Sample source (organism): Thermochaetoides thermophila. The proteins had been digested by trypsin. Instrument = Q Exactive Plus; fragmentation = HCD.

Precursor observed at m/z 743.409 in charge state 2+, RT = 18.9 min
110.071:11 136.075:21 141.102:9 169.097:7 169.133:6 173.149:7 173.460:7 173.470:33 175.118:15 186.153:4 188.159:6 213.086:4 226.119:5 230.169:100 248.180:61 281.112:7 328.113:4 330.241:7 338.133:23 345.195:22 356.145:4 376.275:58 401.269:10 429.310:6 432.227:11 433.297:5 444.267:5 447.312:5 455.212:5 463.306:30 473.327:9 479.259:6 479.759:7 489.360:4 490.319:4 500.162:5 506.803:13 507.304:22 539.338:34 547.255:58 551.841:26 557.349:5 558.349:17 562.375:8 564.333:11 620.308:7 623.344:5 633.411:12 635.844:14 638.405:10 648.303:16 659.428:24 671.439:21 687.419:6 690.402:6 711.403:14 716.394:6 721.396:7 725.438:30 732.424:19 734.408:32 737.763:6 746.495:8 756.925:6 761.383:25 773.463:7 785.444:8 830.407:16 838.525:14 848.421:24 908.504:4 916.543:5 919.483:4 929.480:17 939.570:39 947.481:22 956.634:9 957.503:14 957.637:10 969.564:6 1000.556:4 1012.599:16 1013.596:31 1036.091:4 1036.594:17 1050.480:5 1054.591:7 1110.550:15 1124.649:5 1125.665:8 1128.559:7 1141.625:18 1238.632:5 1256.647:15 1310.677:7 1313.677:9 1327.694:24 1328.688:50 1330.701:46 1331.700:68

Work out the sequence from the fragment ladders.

The precursor appears at m/z 743.409 with charge 2+; its neutral mass is 1484.803 Da.

y series | from C-terminus | start H2O + H+ (19.018):
y1 376.275: +357.257 = K(+229.16)
y2 539.338: +163.063 = Y
y3 638.405: +99.067 = V
y4 725.438: +87.033 = S
y5 838.525: +113.087 = L/I
y6 939.570: +101.045 = T
y7 1054.591: +115.021 = D
y8 1141.625: +87.034 = S
Gap between the last y ion and the whole peptide (MH+): 344.19 = D with the terminal +229.16

b-ion ladder, read starting at the N-terminus, from a single proton (1.007):
b1 345.195: +344.188 = D with the terminal +229.16
b2 432.227: +87.032 = S
b3 547.255: +115.028 = D
b4 648.303: +101.048 = T
b5 761.383: +113.080 = L/I
b6 848.421: +87.038 = S
b7 947.481: +99.060 = V
b8 1110.550: +163.069 = Y
(MH+ - H2O) less the final b ion: 357.25 = K(+229.16)

With a calculated mass of 1484.813 Da, [+229.1629]-DSDTLSVYK[+229.1629] is the matched peptide. The ladders do not distinguish L from I.

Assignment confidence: confident
Peak labels:
136.075	imm. Y
230.169	whole tag
345.195	b1
376.275	y1
432.227	b2
539.338	y2
547.255	b3
620.308	a4
638.405	y3
648.303	b4
725.438	y4
734.408	parent-H2O 2+
761.383	b5
830.407	b6-H2O
838.525	y5
848.421	b6
929.480	b7-H2O
939.570	y6
947.481	b7
1036.594	y7-H2O
1054.591	y7
1110.550	b8
1141.625	y8